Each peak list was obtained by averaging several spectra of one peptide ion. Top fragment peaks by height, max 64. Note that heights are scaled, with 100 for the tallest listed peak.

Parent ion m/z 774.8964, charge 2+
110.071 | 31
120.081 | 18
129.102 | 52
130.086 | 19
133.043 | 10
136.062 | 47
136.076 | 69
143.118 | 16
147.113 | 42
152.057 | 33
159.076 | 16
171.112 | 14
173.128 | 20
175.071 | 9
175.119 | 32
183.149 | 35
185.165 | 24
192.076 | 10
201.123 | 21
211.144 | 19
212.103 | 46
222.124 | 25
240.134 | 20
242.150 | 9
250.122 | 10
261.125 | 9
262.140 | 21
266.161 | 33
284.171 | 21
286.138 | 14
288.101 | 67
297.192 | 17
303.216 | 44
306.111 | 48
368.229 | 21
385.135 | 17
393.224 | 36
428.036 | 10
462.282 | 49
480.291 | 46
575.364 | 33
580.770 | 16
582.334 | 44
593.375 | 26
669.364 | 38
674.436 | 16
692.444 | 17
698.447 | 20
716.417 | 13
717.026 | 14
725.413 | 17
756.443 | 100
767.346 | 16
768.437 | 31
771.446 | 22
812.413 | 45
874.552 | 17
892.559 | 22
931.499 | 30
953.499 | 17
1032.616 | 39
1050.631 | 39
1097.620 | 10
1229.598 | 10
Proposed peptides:
* SSMLGT(+79.97)SLVLPVHK: weak
* SSMLGTS(+79.97)LVLPVHK: very weak
* SS(+79.97)MLGTSLVLPVHK: very weak
* S(+79.97)SMLGTSLVLPVHK: very weak
The doubt is over which residue is modified.
Protein: UPF0047 protein YjbQ (yjbQ, P0AF48)
Protein positions: 93-106
Fragment annotation under the best match: 110.07 is imm. H, 129.10 is y1-H2O+, 130.09 is y1-NH3+, 147.11 is y1+, 175.07 is b2+, 266.16 is y2-H2O+, 284.17 is y2+, 288.10 is b3-H2O+, 306.11 is b3+, 462.28 is y4-H2O+, 480.29 is y4+, 593.38 is y5+, 692.44 is y6+, 874.55 is y8-H2O+, 892.56 is y8+, 1032.62 is y10-H3PO4+

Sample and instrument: organism=Escherichia coli. Fragmentation by HCD.